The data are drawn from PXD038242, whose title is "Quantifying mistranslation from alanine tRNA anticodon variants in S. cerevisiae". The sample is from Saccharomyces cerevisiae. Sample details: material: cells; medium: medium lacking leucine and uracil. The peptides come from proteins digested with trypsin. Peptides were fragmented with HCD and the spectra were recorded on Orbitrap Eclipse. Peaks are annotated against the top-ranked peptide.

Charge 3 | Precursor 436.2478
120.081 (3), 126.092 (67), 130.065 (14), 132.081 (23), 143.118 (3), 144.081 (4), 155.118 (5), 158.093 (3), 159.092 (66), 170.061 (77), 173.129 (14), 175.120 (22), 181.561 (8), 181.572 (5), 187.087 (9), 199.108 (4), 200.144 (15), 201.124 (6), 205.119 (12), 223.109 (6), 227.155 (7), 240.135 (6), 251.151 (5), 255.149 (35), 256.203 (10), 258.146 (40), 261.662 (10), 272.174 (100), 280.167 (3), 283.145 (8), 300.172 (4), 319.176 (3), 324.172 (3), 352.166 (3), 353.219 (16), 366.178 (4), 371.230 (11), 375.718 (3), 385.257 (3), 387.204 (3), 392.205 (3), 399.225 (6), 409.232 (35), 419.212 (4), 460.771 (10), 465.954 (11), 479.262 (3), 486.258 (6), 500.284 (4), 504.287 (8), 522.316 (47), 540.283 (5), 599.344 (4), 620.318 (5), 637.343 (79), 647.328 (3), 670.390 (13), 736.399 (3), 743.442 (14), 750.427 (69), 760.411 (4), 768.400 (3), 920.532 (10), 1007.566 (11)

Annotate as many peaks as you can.
  272.174 y2
  637.343 y5
  750.427 y6
  126.092 K(ac)-NH3 immonium
  159.092 W immonium
  522.316 y4
  258.146 internal SK[+42.0106]
  409.232 y3
  255.149 y2-NH3
  175.120 y1
  353.219 internal LSK[+42.0106]-H2O
  173.129 internal LS-CO
  670.390 b5
  205.119 y3^2+
  1007.566 y8
  371.230 internal LSK[+42.0106]
  920.532 y7
  460.771 y7^2+
  261.662 y4^2+
  504.287 y8^2+
  486.258 internal SK[+42.0106]ID
  201.124 internal LS
  240.135 internal SK[+42.0106]-H2O
  399.225 internal K[+42.0106]ID
  540.283 b4-NH3
  251.151 internal IH
  620.318 y5-NH3
  366.178 internal DIH
  300.172 b2
  143.118 K(ac) immonium
  392.205 y3-NH3
  387.204 b3
  479.262 internal IDIH
  768.400 b6-NH3
  375.718 y6^2+
  319.176 y5^2+
  158.093 y1-NH3

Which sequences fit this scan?
WLSK[+42.0106]IDIHPR (confidence 0.99)

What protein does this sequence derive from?
Ribosome biogenesis protein ERB1 (ERB1, Q04660), residues 682 to 691.